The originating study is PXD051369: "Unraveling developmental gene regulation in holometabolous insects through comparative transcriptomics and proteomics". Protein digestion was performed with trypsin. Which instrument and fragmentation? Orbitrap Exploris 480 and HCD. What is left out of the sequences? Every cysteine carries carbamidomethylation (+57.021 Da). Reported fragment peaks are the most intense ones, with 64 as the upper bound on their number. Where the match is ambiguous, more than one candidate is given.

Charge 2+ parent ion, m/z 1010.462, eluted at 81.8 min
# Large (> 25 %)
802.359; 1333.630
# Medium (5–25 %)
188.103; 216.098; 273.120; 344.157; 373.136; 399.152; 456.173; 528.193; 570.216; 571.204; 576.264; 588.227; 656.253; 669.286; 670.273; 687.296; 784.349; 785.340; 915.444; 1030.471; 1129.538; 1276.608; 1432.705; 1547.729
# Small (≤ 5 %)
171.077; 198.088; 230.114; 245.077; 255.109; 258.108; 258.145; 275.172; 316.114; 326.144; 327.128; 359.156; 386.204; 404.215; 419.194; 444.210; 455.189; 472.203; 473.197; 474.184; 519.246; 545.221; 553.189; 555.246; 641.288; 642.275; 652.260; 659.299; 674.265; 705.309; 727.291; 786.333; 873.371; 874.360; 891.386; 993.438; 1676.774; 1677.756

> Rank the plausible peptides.
NTGAEDVGFVDIPEGDEQK
Conf.: high, 99%

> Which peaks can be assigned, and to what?
275.17 (y2), 404.22 (y3), 519.25 (y4), 576.26 (y5), 705.31 (y6), 802.36 (y7), 915.44 (y8), 1030.47 (y9), 1129.54 (y10), 1276.61 (y11), 1333.63 (y12), 1432.71 (y13), 1547.73 (y14), 1676.77 (y15), 216.10 (b2), 273.12 (b3), 344.16 (b4), 473.20 (b5), 588.23 (b6), 687.30 (b7), 891.39 (b9), 258.15 (y2-NH3), 386.20 (y3-H2O), 784.35 (y7-H2O), 785.34 (y7-NH3), 198.09 (b2-H2O), 255.11 (b3-H2O), 326.14 (b4-H2O), 327.13 (b4-NH3), 455.19 (b5-H2O), 456.17 (b5-NH3), 570.22 (b6-H2O), 571.20 (b6-NH3), 669.29 (b7-H2O), 670.27 (b7-NH3), 727.29 (b8-NH3), 873.37 (b9-H2O), 874.36 (b9-NH3), 188.10 (a2), 659.30 (a7), 230.11 (internal TGA), 245.08 (internal ED), 258.11 (internal EQ), 316.11 (internal AED), 359.16 (internal TGAE), 373.14 (internal DEQ), 399.15 (internal PEGD), 419.19 (internal DVGF), 528.19 (internal PEGDE), 656.25 (internal PEGDEQ)

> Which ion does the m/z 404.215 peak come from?
Ion y3 is the peak at m/z 404.215: the last 3 residues (EQK), charge 1+.

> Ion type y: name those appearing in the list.
y2, y3, y4, y5, y6, y7, y8, y9, y10, y11, y12, y13, y14 and y15.